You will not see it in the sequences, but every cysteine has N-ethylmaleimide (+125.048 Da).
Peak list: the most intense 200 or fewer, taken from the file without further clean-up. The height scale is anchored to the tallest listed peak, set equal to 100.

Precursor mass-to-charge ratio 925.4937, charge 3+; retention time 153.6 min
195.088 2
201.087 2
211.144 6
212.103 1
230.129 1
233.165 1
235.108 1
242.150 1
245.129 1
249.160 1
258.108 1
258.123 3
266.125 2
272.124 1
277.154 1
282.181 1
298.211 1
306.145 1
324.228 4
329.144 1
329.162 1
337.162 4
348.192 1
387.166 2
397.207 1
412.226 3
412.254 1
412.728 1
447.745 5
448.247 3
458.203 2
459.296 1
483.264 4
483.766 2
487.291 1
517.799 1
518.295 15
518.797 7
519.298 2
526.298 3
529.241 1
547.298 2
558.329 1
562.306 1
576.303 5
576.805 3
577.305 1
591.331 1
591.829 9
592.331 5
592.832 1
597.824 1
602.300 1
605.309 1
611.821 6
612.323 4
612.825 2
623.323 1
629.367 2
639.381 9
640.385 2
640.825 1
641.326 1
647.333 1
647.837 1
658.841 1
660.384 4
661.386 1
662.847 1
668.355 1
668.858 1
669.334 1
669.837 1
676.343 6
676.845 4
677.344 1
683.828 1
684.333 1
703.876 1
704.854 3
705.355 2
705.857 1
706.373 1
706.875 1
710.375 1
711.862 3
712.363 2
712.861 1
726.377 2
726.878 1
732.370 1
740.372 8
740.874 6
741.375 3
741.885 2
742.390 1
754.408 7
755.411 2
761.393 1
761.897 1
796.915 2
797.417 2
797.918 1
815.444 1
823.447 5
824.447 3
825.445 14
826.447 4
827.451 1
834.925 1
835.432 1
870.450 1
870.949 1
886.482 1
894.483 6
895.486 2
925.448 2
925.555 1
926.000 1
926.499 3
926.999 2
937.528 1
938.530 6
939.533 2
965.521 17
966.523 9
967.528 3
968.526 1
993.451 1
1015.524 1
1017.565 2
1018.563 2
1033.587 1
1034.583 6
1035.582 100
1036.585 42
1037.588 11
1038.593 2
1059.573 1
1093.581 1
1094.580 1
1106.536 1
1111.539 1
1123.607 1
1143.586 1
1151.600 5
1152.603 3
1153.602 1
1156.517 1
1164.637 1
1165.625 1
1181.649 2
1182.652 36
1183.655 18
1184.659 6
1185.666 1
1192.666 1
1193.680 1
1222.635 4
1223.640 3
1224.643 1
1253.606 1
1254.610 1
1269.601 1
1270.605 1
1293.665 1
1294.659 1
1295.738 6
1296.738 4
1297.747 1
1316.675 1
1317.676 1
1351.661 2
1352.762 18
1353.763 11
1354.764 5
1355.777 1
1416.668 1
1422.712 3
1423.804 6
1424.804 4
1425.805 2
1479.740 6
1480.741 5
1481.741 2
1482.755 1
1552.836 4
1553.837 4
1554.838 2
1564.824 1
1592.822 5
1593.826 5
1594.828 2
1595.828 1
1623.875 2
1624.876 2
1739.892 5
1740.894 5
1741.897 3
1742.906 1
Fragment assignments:
298.211	y_2
412.254	y_3
526.298	y_4
639.381	y_5
754.408	y_6
825.445	y_7
938.530	y_8
1035.582	y_9
518.295	y_9++
1182.652	y_10
591.829	y_10++
1295.738	y_11
1352.762	y_12
1423.804	y_13
1552.836	y_14
1623.875	y_15
195.088	b_2
266.125	b_3
337.162	b_4
547.298	b_6
660.384	b_7
823.447	b_8
412.226	b_8++
894.483	b_9
447.745	b_9++
965.521	b_10
483.264	b_10++
1151.600	b_11
576.303	b_11++
1222.635	b_12
611.821	b_12++
676.343	b_13++
1422.712	b_14
711.862	b_14++
1479.740	b_15
740.372	b_15++
1592.822	b_16
796.915	b_16++
1739.892	b_17
870.450	b_17++
1017.565	y_9-H2O
1018.563	y_9-NH3
1164.637	y_10-H2O
1165.625	y_10-NH3
937.528	a_10
1123.607	a_11
1564.824	a_16
201.087	internal AE
211.144	internal PI
230.129	internal AW-CO
235.108	internal YA
242.150	internal AGL
245.129	internal FP
249.160	internal LY-CO
258.108	internal EAG
258.123	internal AW
272.124	internal AEA
277.154	internal LY
282.181	internal API
306.145	internal YAA
324.228	internal PIL
329.144	internal AEAG
329.162	internal AAW
348.192	internal LYA
387.166	internal WAE
397.207	internal PIAD
458.203	internal AWAE
487.291	internal PILY
558.329	internal PILYA
629.367	internal PILYAA
412.728	b_8++ isotope
448.247	b_9++ isotope
483.766	b_10++ isotope
518.797	y_9++ isotope
519.298	y_9++ 2nd isotope
576.805	b_11++ isotope
577.305	b_11++ 2nd isotope
592.331	y_10++ isotope
592.832	y_10++ 2nd isotope
612.323	b_12++ isotope
612.825	b_12++ 2nd isotope
640.385	y_5 isotope
661.386	b_7 isotope
676.845	b_13++ isotope
677.344	b_13++ 2nd isotope
712.363	b_14++ isotope
712.861	b_14++ 2nd isotope
740.874	b_15++ isotope
741.375	b_15++ 2nd isotope
755.411	y_6 isotope
797.417	b_16++ isotope
797.918	b_16++ 2nd isotope
824.447	b_8 isotope
826.447	y_7 isotope
827.451	y_7 2nd isotope
870.949	b_17++ isotope
895.486	b_9 isotope
939.533	y_8 isotope
966.523	b_10 isotope
967.528	b_10 2nd isotope
968.526	b_10 3rd isotope
1036.585	y_9 isotope
1037.588	y_9 2nd isotope
1038.593	y_9 3rd isotope
1152.603	b_11 isotope
1153.602	b_11 2nd isotope
1183.655	y_10 isotope
1184.659	y_10 2nd isotope
1185.666	y_10 3rd isotope
1223.640	b_12 isotope
1224.643	b_12 2nd isotope
1296.738	y_11 isotope
1297.747	y_11 2nd isotope
1353.763	y_12 isotope
1354.764	y_12 2nd isotope
1355.777	y_12 3rd isotope
1424.804	y_13 isotope
1425.805	y_13 2nd isotope
1480.741	b_15 isotope
1481.741	b_15 2nd isotope
1482.755	b_15 3rd isotope
1553.837	y_14 isotope
1554.838	y_14 2nd isotope
1593.826	b_16 isotope
1594.828	b_16 2nd isotope
1595.828	b_16 3rd isotope
1624.876	y_15 isotope
1740.894	b_17 isotope
1741.897	b_17 2nd isotope
1742.906	b_17 3rd isotope
Rank 1: GHAAPILYAAWAEAGLFPIADLNNLR[Label:13C(6)15N(4)]
P(correct): 99%
Modified residues: a heavy SILAC label on R26
Elemental formula: C123[13C]6H194N30[15N]4O34
Precursor mass error: +0.5 ppm
Share of listed intensity explained: 88%
Backbone bonds with an ion: 22 of 25
Source protein: transketolase (Tkt, Q9VHN7)
Location: 75-100
Protein's organism: Drosophila melanogaster
Stretches of unproven order: G1-H2, P5-I6, L25-R26

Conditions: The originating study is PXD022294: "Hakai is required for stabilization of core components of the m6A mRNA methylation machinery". The sample was taken from Drosophila melanogaster. Conditions of this sample: strain: S2R+; material: cells; silac mix: Hakai knockdown (heavy) vs lacZ control knockdown (light), forward. The digesting enzyme was trypsin. Spectra were recorded on Q Exactive Plus using HCD fragmentation.